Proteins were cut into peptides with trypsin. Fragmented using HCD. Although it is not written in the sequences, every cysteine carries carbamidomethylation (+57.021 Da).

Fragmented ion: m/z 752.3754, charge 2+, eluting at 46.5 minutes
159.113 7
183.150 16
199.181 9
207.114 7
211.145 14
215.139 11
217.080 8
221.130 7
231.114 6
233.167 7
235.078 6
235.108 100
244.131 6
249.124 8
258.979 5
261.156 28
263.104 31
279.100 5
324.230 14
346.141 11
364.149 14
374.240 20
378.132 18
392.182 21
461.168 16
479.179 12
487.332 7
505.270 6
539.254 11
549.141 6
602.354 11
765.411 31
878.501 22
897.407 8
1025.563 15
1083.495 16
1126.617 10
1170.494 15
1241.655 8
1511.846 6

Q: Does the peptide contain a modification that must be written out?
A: No modifications to list.

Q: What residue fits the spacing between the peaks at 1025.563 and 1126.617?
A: gap=101.054; residue=threonine (T); residue mass=101.048

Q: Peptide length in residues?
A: 12 amino acid residues.

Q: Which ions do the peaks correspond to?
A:
m/z 221.130: internal-TF-28
m/z 231.114: internal-TF-18
m/z 235.108: a_2
m/z 244.131: y_2-17
m/z 249.124: internal-TF
m/z 261.156: y_2
m/z 263.104: b_2
m/z 279.100: internal-YD
m/z 346.141: internal-FDT-18
m/z 364.149: internal-FDT
m/z 374.240: y_3
m/z 378.132: b_3
m/z 392.182: internal-IYD
m/z 461.168: b_4-18
m/z 479.179: b_4
m/z 487.332: y_4
m/z 505.270: internal-IYDI
m/z 539.254: internal-FIYD
m/z 602.354: y_5
m/z 765.411: y_6
m/z 878.501: y_7
m/z 1025.563: y_8
m/z 1126.617: y_9
m/z 1241.655: y_10

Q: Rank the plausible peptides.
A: DFDTFIYDIINK
ID confidence: confident

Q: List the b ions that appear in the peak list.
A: b2, b3 and b4.

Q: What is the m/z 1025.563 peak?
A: Identity of m/z 1025.563: y_8 - the last 8 residues (FIYDIINK), charge 1+.

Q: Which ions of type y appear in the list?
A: y2, y3, y4, y5, y6, y7, y8, y9 and y10.